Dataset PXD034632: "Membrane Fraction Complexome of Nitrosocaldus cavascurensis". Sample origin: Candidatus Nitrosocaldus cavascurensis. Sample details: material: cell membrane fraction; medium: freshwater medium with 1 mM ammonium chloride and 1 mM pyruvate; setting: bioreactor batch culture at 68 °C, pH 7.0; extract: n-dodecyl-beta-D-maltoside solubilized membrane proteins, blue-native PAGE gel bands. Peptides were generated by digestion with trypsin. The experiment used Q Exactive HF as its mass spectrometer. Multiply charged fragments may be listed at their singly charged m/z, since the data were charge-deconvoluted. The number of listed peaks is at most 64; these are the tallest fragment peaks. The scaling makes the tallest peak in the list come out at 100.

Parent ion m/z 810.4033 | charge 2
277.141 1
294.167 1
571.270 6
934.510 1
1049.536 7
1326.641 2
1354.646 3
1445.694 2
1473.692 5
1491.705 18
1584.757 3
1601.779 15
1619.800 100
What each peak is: no assignments
Likeliest peptide: no peptide assigned